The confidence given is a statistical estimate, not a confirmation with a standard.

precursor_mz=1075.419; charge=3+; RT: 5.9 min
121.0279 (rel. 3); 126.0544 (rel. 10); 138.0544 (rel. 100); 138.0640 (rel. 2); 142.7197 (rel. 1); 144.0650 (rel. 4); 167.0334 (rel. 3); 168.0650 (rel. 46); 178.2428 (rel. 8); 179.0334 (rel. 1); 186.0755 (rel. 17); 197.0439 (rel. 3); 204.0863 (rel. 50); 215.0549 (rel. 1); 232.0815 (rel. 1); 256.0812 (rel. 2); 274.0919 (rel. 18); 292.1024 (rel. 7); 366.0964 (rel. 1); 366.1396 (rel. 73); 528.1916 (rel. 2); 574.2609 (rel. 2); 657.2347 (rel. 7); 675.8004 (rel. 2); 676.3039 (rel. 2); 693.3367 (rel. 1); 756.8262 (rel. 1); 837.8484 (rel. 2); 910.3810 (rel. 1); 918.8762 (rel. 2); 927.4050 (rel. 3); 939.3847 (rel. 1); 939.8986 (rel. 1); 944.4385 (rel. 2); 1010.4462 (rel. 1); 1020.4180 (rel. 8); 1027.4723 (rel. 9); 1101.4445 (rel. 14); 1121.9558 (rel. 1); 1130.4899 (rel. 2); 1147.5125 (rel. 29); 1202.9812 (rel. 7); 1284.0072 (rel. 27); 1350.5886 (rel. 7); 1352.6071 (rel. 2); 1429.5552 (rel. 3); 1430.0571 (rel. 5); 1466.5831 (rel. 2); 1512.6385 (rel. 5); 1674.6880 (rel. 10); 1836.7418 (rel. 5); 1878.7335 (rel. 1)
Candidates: no peptide assigned
Measured neutral mass: 3223.235 Da

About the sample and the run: Species of origin: Homo sapiens. Experimental condition: material: blood plasma, purified IgG; clinical group: prostate carcinoma; extract: HILIC N-glycopeptide enrichment. Peptides were generated by digestion with trypsin. Instrument and fragmentation method: Orbitrap Fusion Lumos, HCD.